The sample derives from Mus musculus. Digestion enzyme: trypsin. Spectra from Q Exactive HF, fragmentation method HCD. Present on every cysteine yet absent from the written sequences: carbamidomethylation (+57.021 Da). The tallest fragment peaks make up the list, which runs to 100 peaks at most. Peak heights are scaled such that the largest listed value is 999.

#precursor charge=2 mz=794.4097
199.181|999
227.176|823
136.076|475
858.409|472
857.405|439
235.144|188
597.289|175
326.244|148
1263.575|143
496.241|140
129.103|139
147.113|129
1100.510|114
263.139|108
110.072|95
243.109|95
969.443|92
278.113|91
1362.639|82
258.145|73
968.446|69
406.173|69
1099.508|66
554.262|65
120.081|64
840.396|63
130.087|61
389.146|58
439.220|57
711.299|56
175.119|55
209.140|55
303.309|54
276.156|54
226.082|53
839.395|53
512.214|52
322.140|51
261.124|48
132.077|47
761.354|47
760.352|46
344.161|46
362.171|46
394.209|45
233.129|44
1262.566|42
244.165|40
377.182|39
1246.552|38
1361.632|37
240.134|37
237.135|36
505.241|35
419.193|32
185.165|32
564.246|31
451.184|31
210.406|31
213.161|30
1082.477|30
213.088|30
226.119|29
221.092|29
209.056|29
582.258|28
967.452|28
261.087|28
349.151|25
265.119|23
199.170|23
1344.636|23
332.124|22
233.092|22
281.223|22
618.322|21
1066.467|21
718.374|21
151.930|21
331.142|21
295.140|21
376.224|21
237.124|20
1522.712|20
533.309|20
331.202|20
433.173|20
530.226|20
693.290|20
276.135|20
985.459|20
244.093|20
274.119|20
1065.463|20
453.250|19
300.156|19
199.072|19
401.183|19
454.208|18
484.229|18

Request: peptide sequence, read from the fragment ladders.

At charge 2+, a precursor m/z of 794.4097 gives a neutral mass of 1586.805 Da.

Reading from the C-terminal end, the y series starts at water plus a proton (19.018):
y1 147.113: +128.095 = K
y2 276.156: +129.043 = E
y3 439.220: +163.064 = Y
y4 496.241: +57.021 = G
y5 597.289: +101.048 = T
y6 760.352: +163.063 = Y
y7 857.405: +97.053 = P
y8 985.459: +128.054 = Q
y9 1099.508: +114.049 = N
y10 1262.566: +163.058 = Y
y11 1361.632: +99.066 = V
Spacing between the final y ion and MH+: 226.18 = a gap consistent with L/I + L/I

b series, N-terminal end first, starting from the mass of a proton (1.007):
b2 227.176: +226.169 = a gap consistent with L/I + L/I
b3 326.244: +99.068 = V

That gives [226.169 Da]VYNQPYTGYEK; these steps do not settle the rest.

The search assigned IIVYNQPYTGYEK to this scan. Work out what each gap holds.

226.169 Da is II, whose residues add up to 226.168.
Peptide mass: 1586.798 Da (calculated).

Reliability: 99%
Annotated peaks: 129.103 is y1-H2O+; 130.087 is y1-NH3+; 136.076 is Y immonium; 147.113 is y1+; 185.165 is internal IV-CO; 199.181 is a2+; 213.161 is internal IV; 221.092 is internal GY; 226.119 is internal QP; 227.176 is b2+; 233.129 is internal PY-CO; 235.144 is internal VY-CO; 237.124 is internal YT-CO; 243.109 is internal NQ; 258.145 is y2-H2O+; 261.124 is internal PY; 263.139 is internal VY; 265.119 is internal YT; 276.156 is y2+; 278.113 is internal YN; 322.140 is internal YTG; 326.244 is b3+; 344.161 is internal PYT-H2O; 362.171 is internal PYT; 376.224 is internal IVY; 377.182 is internal VYN; 406.173 is internal YNQ; 419.193 is internal PYTG; 439.220 is y3+; 451.184 is internal TGYE; 484.229 is y8-H2O++; 496.241 is y4+; 505.241 is internal VYNQ; 582.258 is internal PYTGY; 597.289 is y5+; 711.299 is internal PYTGYE; 760.352 is y6+; 839.395 is y7-H2O+; 857.405 is y7+; 858.409 is y7+ iso1; 967.452 is y8-H2O+; 985.459 is y8+; 1082.477 is y9-NH3+; 1099.508 is y9+; 1262.566 is y10+; 1361.632 is y11+